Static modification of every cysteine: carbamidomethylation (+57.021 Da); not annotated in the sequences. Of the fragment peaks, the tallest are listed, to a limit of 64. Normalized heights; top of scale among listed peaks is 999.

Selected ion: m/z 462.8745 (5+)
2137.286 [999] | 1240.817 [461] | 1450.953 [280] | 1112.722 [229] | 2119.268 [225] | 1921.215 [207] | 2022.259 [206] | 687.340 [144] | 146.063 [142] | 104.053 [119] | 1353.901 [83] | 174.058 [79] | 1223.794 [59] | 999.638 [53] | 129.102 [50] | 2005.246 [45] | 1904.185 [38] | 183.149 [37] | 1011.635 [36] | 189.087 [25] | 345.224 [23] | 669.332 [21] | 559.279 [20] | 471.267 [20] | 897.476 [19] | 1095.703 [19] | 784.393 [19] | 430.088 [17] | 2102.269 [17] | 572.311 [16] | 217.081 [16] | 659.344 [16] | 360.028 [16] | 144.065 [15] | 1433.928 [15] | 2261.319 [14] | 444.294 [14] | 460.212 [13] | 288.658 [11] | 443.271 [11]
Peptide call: [Acetyl]-MDTSRVQPIKLARVTKVLGR [99%]
Modified residues: acetylation on the N-terminus
Molecular formula: C100H180N32O28S
Precursor error: -0.2 ppm
Matched intensity: 88%
Bonds covered: 10 of 19
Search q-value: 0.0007
From protein: Small ribosomal subunit protein eS28 (RPS28, P62857)
Protein's organism: Homo sapiens
Order not fixed by the main ion series: S4-Q7, A12-K16, L18-R20
Peak labels: 345.22 y3, 444.29 y4, 999.64 y9, 1112.72 y10, 1240.82 y11, 1353.90 y12, 1450.95 y13, 1921.22 y17, 2022.26 y18, 1011.64 y18^2+, 2137.29 y19, 174.06 b1, 1095.70 y10-NH3, 1223.79 y11-NH3, 1433.93 y13-NH3, 1904.19 y17-NH3, 2005.25 y18-NH3, 2119.27 y19-H2O, 146.06 a1, 189.09 int. TS, 217.08 int. DT, 460.21 int. DTSR, 471.27 int. SRVQ, 104.05 immonium M

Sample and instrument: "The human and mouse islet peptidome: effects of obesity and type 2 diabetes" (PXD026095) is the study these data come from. Species in the dataset: Homo sapiens and Mus musculus. The analysis was done without digesting the sample with a protease. Measurements were performed with Q Exactive as the instrument.